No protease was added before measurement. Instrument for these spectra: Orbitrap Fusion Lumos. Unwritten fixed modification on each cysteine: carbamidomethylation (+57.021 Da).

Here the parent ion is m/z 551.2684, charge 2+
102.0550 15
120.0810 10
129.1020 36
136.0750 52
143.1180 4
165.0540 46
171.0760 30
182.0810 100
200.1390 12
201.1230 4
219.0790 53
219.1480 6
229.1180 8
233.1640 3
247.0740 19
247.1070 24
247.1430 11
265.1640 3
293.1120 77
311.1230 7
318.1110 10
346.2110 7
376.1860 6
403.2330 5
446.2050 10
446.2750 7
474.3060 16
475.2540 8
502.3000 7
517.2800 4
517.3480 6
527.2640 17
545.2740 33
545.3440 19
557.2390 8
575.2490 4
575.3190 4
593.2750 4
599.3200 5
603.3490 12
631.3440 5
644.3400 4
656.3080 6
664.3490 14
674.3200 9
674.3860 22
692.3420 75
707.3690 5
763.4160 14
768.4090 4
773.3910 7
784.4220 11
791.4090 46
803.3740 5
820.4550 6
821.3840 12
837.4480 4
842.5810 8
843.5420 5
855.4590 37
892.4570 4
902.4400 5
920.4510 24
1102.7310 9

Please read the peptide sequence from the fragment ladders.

With a charge of 2+, the precursor at m/z 551.2684 amounts to 1100.522 Da as a neutral molecule.

We read the y series from the C-terminus, starting from water plus a proton (19.018):
y1 182.0810: +163.0632 = Y
y2 311.1230: +129.0420 = E
y 784.4220: +473.2990 = unidentified residues
y 855.4590: +71.0370 = A
Interval from the last y ion to the full peptide (MH+): 246.07 = possibly D + M

Reading the b ions from the N-terminus, with a proton (1.007) as the start:
b2 247.0740: +246.0667 = possibly D + M
b3 318.1110: +71.0370 = A
b4 446.2050: +128.0940 = K
b5 545.2740: +99.0690 = V
b6 692.3420: +147.0680 = F
b7 791.4090: +99.0670 = V
b8 920.4510: +129.0420 = E
MH+ less water exceeds the last b ion by 163.07, corresponding to Y

Together the steps give <gap 246.0667>AKVFVEY, with each open stretch written as its mass.

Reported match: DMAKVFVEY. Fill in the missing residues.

The gap of 246.0667 is DM, calculated 246.067.
Its calculated mass is 1100.521 Da, and the precursor gives 1100.522.

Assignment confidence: 0.99
Labelled peaks:
y1: 182.0810
y2-H2O: 293.1120
b6: 692.3420
a2: 219.0790
immonium Y: 136.0750
b7: 791.4090
y7: 855.4590
b5: 545.2740
b8: 920.4510
b2: 247.0740
b5-H2O: 527.2640
KVFV internal: 474.3060
immonium E: 102.0550
a7: 763.4160
a6: 664.3490
AK internal: 200.1390
y6: 784.4220
VF internal: 247.1430
b4: 446.2050
immonium F: 120.0810
b3: 318.1110
VFVE internal: 475.2540
VE internal: 229.1180
y2: 311.1230
AKVF internal: 446.2750
VFV internal: 346.2110
FVE internal: 376.1860
VF-CO internal: 219.1480
b8-H2O: 902.4400
VE-CO internal: 201.1230
a5: 517.2800
a8: 892.4570
y7-H2O: 837.4480